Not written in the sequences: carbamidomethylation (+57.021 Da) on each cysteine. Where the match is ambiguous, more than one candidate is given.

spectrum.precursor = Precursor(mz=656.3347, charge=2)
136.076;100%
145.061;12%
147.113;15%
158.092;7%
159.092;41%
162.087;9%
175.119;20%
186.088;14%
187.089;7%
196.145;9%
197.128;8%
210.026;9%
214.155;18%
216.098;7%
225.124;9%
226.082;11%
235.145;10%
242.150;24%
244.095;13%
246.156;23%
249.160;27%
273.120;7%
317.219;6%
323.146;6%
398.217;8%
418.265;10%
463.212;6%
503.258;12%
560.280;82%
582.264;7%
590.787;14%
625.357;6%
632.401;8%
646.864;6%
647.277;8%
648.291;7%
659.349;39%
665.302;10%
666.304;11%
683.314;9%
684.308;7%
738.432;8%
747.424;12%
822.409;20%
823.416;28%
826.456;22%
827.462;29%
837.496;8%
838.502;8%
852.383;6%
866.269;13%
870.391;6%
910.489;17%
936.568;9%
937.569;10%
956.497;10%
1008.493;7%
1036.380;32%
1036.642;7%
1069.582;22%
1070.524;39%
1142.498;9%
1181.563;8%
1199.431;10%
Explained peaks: 136.08 (imm. Y), 147.11 (y1), 214.16 (a2), 225.12 (b2-NH3), 242.15 (b2), 317.22 (y3), 418.27 (y4), 590.79 (y10-H2O^2+), 632.40 (y6), 747.42 (y7), 910.49 (y8), 1070.52 (y9), 1181.56 (y10-NH3)
Peptide: IQCYDTLTGIK
Chance of being right: 99%
Also possible: none found
Modifications: only the fixed ones
Elemental formula: C57H94N14O19S
Calculated mass: 1310.6540 Da
Mass error: +0.6 ppm
Neutral mass: 1310.655 Da
Order taken from the database: I1-Q2, T6-L7, G9-I10
Probable second peptide in the scan: NAHSATTWSGQYVGGAEAR (3+), giving 175.12 (y1), 186.09 (b2), 246.16 (y2), 323.15 (b3), 503.26 (y5), 560.28 (y6), 582.26 (b6), 659.35 (y7), 683.31 (b7), 822.41 (y8)

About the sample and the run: Sample conditions: organism: Plasmodium falciparum; strain: NF54; extract: streptavidin pull-down of biotinylated proteins; method: nanoLC-MS/MS Orbitrap Exploris 480 DDA positive mode. Protein digestion was performed with trypsin. Fragmentation mode: HCD.